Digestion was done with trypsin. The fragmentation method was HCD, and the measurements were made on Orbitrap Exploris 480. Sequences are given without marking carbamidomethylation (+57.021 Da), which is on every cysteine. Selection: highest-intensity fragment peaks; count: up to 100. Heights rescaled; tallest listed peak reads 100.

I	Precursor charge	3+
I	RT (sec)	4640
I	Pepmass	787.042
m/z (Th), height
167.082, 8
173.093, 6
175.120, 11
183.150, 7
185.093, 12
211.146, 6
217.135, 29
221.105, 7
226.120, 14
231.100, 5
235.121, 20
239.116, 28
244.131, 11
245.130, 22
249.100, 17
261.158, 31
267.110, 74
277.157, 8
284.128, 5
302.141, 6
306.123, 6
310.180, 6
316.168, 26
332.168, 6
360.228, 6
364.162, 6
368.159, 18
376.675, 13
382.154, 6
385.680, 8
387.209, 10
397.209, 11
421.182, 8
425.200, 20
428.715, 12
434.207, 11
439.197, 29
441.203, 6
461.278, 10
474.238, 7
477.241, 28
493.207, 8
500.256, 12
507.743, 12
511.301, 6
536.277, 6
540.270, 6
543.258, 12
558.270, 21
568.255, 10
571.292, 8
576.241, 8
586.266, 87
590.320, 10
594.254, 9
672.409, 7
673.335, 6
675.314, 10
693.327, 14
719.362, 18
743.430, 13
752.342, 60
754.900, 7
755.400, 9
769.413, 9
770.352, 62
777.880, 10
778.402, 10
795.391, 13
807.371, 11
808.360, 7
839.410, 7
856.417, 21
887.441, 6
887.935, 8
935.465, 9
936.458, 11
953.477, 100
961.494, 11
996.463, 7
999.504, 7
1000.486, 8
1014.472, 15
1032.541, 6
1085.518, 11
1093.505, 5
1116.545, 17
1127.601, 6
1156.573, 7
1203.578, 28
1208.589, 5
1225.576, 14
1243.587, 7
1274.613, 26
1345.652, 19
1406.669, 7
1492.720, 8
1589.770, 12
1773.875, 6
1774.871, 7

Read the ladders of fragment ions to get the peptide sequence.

Precursor m/z 787.042 at 3+ works out to 2358.104 Da neutral mass.

We read the y series from the C-terminus, starting from water plus a proton (19.018):
y2 261.158: +242.140 = a gap, perhaps E + L/I, or K + N
y3 360.228: +99.070 = V
y4 461.278: +101.050 = T
y5 590.320: +129.042 = E
y6 719.362: +129.042 = E
y7 856.417: +137.055 = H
y8 953.477: +97.060 = P
y9 1116.545: +163.068 = Y
y10 1203.578: +87.033 = S
y11 1274.613: +71.035 = A
y12 1345.652: +71.039 = A
y13 1492.720: +147.068 = F
y14 1589.770: +97.050 = P
Step from the final y ion to the whole peptide (MH+): 769.34 = a gap, left open

Reading the b ions from the N-terminus, with a proton (1.007) as the start:
b2 267.110: +266.103 = a gap, perhaps E + H
b3 368.159: +101.049 = T
b4 439.197: +71.038 = A
b5 586.266: +147.069 = F
b7 770.352: +184.086 = a gap, perhaps P + S
b9 1014.472: +244.120 = a gap, perhaps F + P, or L/I + M
b10 1085.518: +71.046 = A
b12 1243.587: +158.069 = a gap, perhaps A + S, or G + T
b13 1406.669: +163.082 = Y

The steps fix <gap 266.103>TAF<gap 184.086>PFAASYPHEETV<gap 242.140>, where a mass stands for residues that they leave open.

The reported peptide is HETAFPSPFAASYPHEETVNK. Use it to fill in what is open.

266.103: HE, 266.102 by calculation
184.086: PS, 184.085 by calculation
242.140: NK, 242.138 by calculation
The whole peptide comes to 2358.092 Da, against 2358.104 measured.

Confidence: 99%
Explained peaks: {"167.08": "internal-PS-H2O", "173.09": "internal-TA", "185.09": "internal-PS", "217.14": "internal-FP-CO", "231.10": "internal-ET", "235.12": "internal-PH", "239.12": "a2", "244.13": "y2-NH3", "245.13": "internal-FP", "249.10": "b2-H2O", "261.16": "y2", "267.11": "b2", "316.17": "internal-AFP", "360.23": "y3", "364.16": "internal-PHE", "368.16": "b3", "376.68": "b7-H2O 2+", "385.68": "b7 2+", "387.21": "internal-PFAA", "421.18": "b4-H2O", "425.20": "b8-H2O 2+", "428.72": "y7 2+", "434.21": "b8 2+", "439.20": "b4", "461.28": "y4", "474.24": "internal-PFAAS", "477.24": "y8 2+", "493.21": "internal-PHEE", "500.26": "internal-PSPFA", "507.74": "b9 2+", "543.26": "b10 2+", "558.27": "a5", "568.26": "b5-H2O", "571.29": "internal-PSPFAA", "586.27": "b5", "590.32": "y5", "594.25": "internal-PHEET", "673.34": "y12 2+", "693.33": "internal-PHEETV", "719.36": "y6", "770.35": "b7", "795.39": "y14 2+", "856.42": "y7", "887.44": "y16 2+", "887.94": "y16 2+ iso1", "935.47": "y8-H2O", "936.46": "y8-NH3", "953.48": "y8", "996.46": "b9-H2O", "1014.47": "b9", "1085.52": "b10", "1116.55": "y9", "1203.58": "y10", "1225.58": "b12-H2O", "1243.59": "b12", "1274.61": "y11", "1345.65": "y12", "1406.67": "b13", "1492.72": "y13", "1589.77": "y14", "1773.88": "y16", "1774.87": "y16 iso1"}